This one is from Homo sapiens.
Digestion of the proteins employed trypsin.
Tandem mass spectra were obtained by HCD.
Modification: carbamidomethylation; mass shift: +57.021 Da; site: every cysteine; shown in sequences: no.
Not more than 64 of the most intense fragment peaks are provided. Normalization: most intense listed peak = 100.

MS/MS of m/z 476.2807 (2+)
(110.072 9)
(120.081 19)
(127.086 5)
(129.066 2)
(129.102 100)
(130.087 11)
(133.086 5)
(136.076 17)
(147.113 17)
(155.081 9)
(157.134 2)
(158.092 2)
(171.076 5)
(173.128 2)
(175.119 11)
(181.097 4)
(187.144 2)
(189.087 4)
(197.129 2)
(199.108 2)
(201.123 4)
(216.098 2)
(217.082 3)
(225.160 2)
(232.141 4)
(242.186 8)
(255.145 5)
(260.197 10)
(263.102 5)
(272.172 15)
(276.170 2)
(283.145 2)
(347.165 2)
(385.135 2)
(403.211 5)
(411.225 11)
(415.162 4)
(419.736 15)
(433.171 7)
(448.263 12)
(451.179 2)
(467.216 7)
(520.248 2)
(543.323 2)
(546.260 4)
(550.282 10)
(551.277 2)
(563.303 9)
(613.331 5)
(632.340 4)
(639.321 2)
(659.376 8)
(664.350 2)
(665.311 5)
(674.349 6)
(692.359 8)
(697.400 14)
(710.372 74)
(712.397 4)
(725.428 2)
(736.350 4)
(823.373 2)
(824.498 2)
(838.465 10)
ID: LKFN[+0.9840]STIK (0.99)
PTMs: deamidation on N4; Precursor error: +3.3 ppm; Protein: Gamma-aminobutyric acid receptor subunit gamma-2 (GABRG2, P18507); Protein's organism: Homo sapiens; Order not shown by the fragments: N4-T6
Peaks accounted for: 147.113 = y1 | 260.197 = y2 | 563.303 = y5 | 710.372 = y6 | 838.465 = y7 | 419.736 = y7++ | 242.186 = b2 | 692.359 = b6 | 129.102 = y1-H2O | 130.087 = y1-NH3 | 411.225 = y7-NH3++ | 225.160 = b2-NH3 | 674.349 = b6-H2O | 451.179 = FN[+0.9840]ST internal | 120.081 = immonium F